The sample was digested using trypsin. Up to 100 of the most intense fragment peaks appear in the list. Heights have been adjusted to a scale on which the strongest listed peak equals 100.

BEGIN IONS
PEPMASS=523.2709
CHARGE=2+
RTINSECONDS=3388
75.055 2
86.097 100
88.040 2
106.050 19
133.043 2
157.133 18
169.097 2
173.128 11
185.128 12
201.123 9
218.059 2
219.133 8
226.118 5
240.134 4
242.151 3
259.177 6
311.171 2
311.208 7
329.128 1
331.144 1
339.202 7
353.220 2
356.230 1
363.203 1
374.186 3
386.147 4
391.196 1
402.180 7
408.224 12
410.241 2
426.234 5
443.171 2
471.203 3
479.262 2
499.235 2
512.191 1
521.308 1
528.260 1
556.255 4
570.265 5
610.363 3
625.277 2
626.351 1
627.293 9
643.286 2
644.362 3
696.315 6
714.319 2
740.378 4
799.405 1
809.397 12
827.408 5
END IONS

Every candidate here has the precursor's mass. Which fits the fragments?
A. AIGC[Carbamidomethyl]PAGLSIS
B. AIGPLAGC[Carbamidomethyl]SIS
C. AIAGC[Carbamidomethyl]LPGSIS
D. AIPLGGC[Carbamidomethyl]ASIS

Answer: A
Tally of matched b and y ions: 11 for A, 7 for B, 5 for C and 5 for D.

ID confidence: very high
Identified fragments:
immonium L/I 86.097
y1-H2O 88.040
y1 106.050
immonium C(cam) 133.043
a2 157.133
int(PA) 169.097
b2 185.128
y2-H2O 201.123
int(GC[Carbamidomethyl]) 218.059
y2 219.133
int(PAG) 226.118
b3 242.151
int(C[Carbamidomethyl]PA) 329.128
int(IGC[Carbamidomethyl]) 331.144
int(PAGL) 339.202
a4 374.186
int(GC[Carbamidomethyl]PA) 386.147
b4 402.180
int(PAGLS) 426.234
b5 499.235
b6 570.265
y7-H2O 626.351
b7 627.293
y7 644.362
b8 740.378
b9-H2O 809.397
b9 827.408